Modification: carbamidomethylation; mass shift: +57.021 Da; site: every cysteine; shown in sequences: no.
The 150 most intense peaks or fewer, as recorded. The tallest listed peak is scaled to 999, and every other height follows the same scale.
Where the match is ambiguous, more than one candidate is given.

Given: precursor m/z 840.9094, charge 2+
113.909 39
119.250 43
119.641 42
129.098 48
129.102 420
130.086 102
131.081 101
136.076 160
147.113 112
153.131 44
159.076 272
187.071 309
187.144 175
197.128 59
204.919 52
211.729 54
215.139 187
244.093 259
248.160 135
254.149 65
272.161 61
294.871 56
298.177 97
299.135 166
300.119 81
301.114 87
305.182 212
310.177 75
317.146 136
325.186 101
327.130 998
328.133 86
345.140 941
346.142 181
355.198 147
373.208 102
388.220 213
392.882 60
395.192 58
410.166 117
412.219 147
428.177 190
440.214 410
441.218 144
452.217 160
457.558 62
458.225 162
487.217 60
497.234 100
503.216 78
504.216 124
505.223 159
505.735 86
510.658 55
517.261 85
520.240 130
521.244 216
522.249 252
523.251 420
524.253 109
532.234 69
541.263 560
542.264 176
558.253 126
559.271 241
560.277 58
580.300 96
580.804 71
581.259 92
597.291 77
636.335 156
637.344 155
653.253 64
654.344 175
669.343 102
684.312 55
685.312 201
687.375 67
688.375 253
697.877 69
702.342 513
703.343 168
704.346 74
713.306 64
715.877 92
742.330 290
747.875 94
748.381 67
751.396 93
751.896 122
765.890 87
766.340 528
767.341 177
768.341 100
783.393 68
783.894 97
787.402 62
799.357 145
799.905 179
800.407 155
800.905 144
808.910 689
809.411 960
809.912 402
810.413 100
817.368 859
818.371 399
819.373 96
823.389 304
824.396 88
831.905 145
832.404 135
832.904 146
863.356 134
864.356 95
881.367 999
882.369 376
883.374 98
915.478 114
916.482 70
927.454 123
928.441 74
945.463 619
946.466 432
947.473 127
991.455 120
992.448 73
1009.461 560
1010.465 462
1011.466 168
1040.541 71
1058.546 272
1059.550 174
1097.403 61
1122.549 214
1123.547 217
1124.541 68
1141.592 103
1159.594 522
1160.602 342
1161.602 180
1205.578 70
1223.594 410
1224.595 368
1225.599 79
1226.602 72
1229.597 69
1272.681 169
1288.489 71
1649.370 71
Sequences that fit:
#1 DAGTITIKN[Deamidated]GQEM[Oxidation]GTK, 99%
Modifications: deamidation on N9 and oxidation on M13 | Formula: C68H117N19O28S | Calculated mass: 1679.8036 Da | Share of listed intensity explained: 74% | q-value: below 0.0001 | Neutral mass: 1679.804 Da | Stretches of unproven order: G10-Q11
Fragment matches: 881.367 y8 | 327.130 b4-H2O | 809.411 p-CH4SO²⁺ iso1 | 345.140 b4 | 817.368 y8-CH4SO | 808.910 p-CH4SO²⁺ | 945.463 y9-CH4SO | 541.263 b6-H2O | 1009.461 y9 | 766.340 y7 | 1159.594 y11-CH4SO | 702.342 y7-CH4SO | 1010.465 y9 iso1 | 946.466 y9-CH4SO iso1 | 129.102 y1-H2O | 1223.594 y11 | 440.214 b5-H2O | 809.912 p-CH4SO²⁺ iso2 | 818.371 y8-CH4SO iso1 | 882.369 y8 iso1 | 1224.595 y11 iso1 | 1160.602 y11-CH4SO iso1 | 187.071 b2 | 159.076 a2 | 1058.546 y10-CH4SO | 244.093 b3 | 559.271 b6 | 1123.547 y10 iso1 | 1122.549 y10 | 388.220 y4-CH4SO | 305.182 y3 | 215.139 int TI | 346.142 b4 iso1 | 1161.602 y11-CH4SO iso2 | 767.341 y7 iso1 | 542.264 b6-H2O iso1 | 187.144 int TI-CO | 654.344 b7-H2O | 1059.550 y10-CH4SO iso1 | 1272.681 y12-CH4SO | 703.343 y7-CH4SO iso1 | 1011.466 y9 iso2 | 458.225 b5 | 452.217 y4 | 832.904 p-H2O²⁺ iso2 | 831.905 p-H2O²⁺ | 441.218 b5-H2O iso1 | 317.146 a4 | 248.160 y2 | 832.404 p-H2O²⁺ iso1 | 863.356 y8-H2O | 947.473 y9-CH4SO iso2 | 751.896 y15-CH4SO²⁺ iso1 | 991.455 y9-H2O | 915.478 b9 | 147.113 y1 | 373.208 int GTIT | 130.086 y1-NH3 | 768.341 y7 iso2 | 810.413 p-CH4SO²⁺ iso3 | 883.374 y8 iso2 | 783.894 y15²⁺ iso1 | 819.373 y8-CH4SO iso2 | 864.356 y8-H2O iso1 | 747.875 y14²⁺ | 751.396 y15-CH4SO²⁺ | 581.259 y5 | 715.877 y14-CH4SO²⁺ | 301.114 int N[Deamidated]GQ | 328.133 b4-H2O iso1 | 517.261 y5-CH4SO | 1225.599 y11 iso2 | 704.346 y7-CH4SO iso2 | 1226.602 y11 iso3 | 916.482 b9 iso1 | 1205.578 y11-H2O | 1229.597 b12 | 1124.541 y10 iso2 | 783.393 y15²⁺ | 748.381 y14²⁺ iso1 | 254.149 int GTI-H2O | 272.161 int GTI | 197.128 int TI-H2O | 560.277 b6 iso1

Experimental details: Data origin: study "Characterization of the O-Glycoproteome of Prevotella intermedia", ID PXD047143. The specimen is from Prevotella intermedia ATCC 25611 = DSM 20706. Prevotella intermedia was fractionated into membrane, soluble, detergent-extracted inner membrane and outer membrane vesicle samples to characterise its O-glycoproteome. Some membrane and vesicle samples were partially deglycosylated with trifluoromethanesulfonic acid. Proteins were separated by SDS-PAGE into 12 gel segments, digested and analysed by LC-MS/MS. Experimental condition: strain: ATCC 25611. The protease used was trypsin. Instrument: Orbitrap Fusion Lumos.